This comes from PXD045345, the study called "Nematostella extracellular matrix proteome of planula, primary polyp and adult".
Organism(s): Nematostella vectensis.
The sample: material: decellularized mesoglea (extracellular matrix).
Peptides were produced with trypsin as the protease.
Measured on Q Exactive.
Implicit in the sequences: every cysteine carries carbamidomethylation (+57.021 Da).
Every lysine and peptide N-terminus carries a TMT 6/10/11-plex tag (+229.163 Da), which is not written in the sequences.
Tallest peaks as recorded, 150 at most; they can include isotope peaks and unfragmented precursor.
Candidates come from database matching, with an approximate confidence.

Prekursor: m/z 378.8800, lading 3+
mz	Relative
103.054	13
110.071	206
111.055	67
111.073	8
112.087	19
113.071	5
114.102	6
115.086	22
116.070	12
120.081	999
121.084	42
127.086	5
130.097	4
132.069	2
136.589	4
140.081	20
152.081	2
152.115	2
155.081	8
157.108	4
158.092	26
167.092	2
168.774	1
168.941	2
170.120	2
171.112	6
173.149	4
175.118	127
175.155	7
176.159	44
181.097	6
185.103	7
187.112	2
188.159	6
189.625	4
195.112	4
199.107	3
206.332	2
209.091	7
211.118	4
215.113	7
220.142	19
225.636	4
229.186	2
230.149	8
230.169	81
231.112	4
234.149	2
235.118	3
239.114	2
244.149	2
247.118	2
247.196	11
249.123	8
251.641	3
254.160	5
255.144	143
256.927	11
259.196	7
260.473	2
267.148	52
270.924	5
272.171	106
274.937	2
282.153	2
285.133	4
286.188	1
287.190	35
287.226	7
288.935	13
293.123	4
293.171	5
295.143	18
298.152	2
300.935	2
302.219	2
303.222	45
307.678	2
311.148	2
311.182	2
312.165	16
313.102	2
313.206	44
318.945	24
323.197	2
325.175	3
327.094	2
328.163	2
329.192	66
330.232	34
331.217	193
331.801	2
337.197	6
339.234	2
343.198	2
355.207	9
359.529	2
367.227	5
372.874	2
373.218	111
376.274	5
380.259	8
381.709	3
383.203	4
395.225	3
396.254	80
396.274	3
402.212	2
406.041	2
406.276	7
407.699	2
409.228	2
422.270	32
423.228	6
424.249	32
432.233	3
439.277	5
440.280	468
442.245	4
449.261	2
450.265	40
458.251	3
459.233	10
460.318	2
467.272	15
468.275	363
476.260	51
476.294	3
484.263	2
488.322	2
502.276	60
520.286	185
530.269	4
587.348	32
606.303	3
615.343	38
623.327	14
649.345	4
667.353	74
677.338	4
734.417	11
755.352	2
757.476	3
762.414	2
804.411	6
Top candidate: THFFTPR
Estimated confidence: confident
PTMs: only the fixed ones | Calculated monoisotopic mass: 1133.6185 Da | Precursor mass error: -0.3 ppm | Matched intensity: 79% | Backbone bonds with an ion: 6 of 6 | Species: Nematostella vectensis | Residues the ladder does not order: none
Assigned peaks: {"110.07": "immonium H", "111.07": "immonium H iso1", "112.09": "immonium R-17", "120.08": "immonium F", "121.08": "immonium F iso1", "136.59": "y2(2+)", "157.11": "y1-18", "158.09": "y1-17", "171.11": "internal-TP-28", "175.12": "y1", "181.10": "internal-TP-18", "187.11": "y3(2+)", "199.11": "internal-TP", "225.64": "b2-18(2+)", "230.17": "cleaved tag", "231.11": "internal-FT-18", "249.12": "internal-FT", "251.64": "y4-18(2+)", "254.16": "y2-18", "255.14": "y2-17", "267.15": "internal-FF-28", "272.17": "y2", "285.13": "internal-HF", "295.14": "internal-FF", "303.22": "a1", "325.18": "y5-18(2+)", "331.22": "b1", "355.21": "y3-18", "372.87": "precursor-18(3+)", "373.22": "y3", "381.71": "b4(2+)", "423.23": "b5-18(2+)", "432.23": "b5(2+)", "440.28": "a2", "450.27": "b2-18", "468.28": "b2", "502.28": "y4-18", "520.29": "y4", "587.35": "a3", "615.34": "b3", "649.35": "y5-18", "667.35": "y5", "734.42": "a4", "762.41": "b4", "804.41": "y6"}